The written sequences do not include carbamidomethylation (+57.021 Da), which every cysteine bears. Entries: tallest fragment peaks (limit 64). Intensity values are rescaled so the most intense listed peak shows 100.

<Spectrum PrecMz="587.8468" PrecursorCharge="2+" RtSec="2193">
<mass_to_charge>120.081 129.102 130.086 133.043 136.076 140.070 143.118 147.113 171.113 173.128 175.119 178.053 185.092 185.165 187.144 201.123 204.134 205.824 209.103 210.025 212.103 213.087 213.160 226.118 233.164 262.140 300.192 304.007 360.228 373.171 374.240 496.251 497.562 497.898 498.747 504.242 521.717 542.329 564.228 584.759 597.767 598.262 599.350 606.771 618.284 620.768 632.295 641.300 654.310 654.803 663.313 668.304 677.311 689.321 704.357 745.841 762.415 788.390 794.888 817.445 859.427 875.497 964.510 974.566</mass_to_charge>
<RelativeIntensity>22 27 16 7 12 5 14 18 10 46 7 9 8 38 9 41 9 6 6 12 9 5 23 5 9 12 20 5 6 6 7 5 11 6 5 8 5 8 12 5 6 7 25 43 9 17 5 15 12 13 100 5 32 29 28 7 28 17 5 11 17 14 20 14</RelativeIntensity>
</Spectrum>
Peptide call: TVVLYGPAGLGK 0.99
Modified residues: none
Formula: C55H91N13O15
Precursor error: +2.8 ppm
Share of listed intensity explained: 30%
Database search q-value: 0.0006
Precursor neutral mass: 1173.679 Da
Fragment annotation:
- 147.113: y1
- 204.134: y2
- 374.240: y4
- 542.329: y6
- 599.350: y7
- 762.415: y8
- 875.497: y9
- 974.566: y10
- 201.123: b2
- 300.192: b3
- 129.102: y1-H2O
- 130.086: y1-NH3
- 173.128: a2
- 226.118: internal GPA
- 136.076: imm(Y)

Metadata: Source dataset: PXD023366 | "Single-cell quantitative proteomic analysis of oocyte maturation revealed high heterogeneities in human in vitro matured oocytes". Derived from Homo sapiens. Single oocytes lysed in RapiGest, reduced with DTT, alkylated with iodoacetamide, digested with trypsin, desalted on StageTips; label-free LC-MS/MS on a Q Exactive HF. Digestion protease: trypsin. Acquisition details: instrument Q Exactive HF, fragmentation HCD.